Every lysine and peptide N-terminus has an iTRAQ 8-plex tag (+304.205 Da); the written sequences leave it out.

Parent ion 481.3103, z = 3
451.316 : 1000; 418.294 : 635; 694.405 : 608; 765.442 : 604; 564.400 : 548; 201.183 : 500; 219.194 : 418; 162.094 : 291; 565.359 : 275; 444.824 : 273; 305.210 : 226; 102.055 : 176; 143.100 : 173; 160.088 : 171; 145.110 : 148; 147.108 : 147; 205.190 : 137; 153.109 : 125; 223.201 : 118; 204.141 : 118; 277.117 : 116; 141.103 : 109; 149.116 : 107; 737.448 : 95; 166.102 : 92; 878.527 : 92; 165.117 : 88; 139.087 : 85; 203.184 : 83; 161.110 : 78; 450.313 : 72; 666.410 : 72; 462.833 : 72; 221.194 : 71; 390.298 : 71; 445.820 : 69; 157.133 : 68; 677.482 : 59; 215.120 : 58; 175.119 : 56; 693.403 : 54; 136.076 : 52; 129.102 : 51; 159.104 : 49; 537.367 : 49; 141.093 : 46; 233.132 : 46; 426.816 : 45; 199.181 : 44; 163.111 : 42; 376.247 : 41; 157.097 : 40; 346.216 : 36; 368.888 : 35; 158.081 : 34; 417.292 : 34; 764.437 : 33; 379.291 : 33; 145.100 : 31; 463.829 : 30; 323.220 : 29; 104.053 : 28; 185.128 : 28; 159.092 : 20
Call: LFEAIIK (95%)
Calculated mass: 1440.9166 Da
Bond coverage: 6 of 6
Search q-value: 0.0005
Fragment matches:
102.06 → immonium E
157.13 → int. AI-CO
185.13 → int. AI
277.12 → int. FE
305.21 → whole tag
390.30 → a1+
418.29 → b1+
451.32 → y1+
537.37 → a2+
564.40 → y2+
565.36 → b2+
666.41 → a3+
677.48 → y3+
694.41 → b3+
737.45 → a4+
765.44 → b4+
878.53 → b5+

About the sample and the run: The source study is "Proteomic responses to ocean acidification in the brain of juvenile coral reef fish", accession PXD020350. Taxonomy: Acanthochromis polyacanthus. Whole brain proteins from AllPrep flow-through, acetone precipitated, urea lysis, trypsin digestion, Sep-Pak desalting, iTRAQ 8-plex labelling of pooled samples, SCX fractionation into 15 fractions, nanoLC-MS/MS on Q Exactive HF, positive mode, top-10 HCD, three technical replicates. Recorded for this sample: material: whole brain; time: juvenile, 5 weeks old; extract: protein, tryptic peptides, SCX fractionated; mixed channels: control and elevated CO2 (short-term, long-term, inter-generational) for sensitive and tolerant parental phenotypes. Digestion protease: trypsin. Run on Q Exactive HF.